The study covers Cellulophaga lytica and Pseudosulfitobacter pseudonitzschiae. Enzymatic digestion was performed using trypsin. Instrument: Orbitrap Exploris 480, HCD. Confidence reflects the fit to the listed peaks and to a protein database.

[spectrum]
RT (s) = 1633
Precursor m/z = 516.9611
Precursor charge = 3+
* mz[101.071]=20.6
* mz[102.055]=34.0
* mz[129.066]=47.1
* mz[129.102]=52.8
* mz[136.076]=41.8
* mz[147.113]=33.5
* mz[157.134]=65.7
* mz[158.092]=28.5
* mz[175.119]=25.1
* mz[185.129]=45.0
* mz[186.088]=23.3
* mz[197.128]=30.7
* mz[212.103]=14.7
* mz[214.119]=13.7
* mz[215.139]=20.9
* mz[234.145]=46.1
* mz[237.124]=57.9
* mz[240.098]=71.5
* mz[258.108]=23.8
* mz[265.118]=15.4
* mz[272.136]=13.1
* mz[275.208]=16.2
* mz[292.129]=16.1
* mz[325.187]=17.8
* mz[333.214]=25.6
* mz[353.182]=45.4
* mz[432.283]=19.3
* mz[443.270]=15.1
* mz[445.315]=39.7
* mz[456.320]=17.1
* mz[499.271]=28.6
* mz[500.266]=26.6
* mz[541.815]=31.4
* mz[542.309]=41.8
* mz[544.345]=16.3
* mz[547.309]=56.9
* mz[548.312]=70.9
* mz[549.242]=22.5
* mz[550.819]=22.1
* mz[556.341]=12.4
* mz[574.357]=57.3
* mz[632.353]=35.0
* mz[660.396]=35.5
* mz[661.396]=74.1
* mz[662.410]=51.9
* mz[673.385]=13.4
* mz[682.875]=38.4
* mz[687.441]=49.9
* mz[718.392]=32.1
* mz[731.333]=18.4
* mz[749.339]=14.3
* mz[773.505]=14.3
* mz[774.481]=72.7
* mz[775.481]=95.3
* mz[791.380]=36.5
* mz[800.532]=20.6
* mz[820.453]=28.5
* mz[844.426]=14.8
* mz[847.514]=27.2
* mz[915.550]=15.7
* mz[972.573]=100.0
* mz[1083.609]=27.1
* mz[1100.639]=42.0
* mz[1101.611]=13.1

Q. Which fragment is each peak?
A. 147.113 [y1 +K]; 275.208 [y2 +K]; 445.315 [y4 +GL]; 574.357 [y5 +E]; 687.441 [y6 +I]; 800.532 [y7 +I]; 915.550 [y8 +D]; 972.573 [y9 +G]; 1100.639 [y10 +Q]; 550.819 [y10²⁺]; 632.353 [y11²⁺ +Y]; 682.875 [y12²⁺ +T]; 718.392 [y13²⁺ +A]; 185.129 [b2 +IA]; 129.102 [y1-H2O]; 556.341 [y5-H2O]; 1083.609 [y10-NH3]; 541.815 [y10-H2O²⁺]; 542.309 [y10-NH3²⁺]; 731.333 [b7-H2O]; 844.426 [b8-H2O]; 157.134 [a2]; 101.071 [imm Q]; 102.055 [imm E]; 136.076 [imm Y]

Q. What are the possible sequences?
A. IATYQGDIIEGLKK (confidence 99%)
Another precursor seems to contribute: EQLLDVVSK [z=2] - 234.145 [y2]; 258.108 [b2]; 333.214 [y3]; 432.283 [y4]; 547.309 [y5]; 660.396 [y6]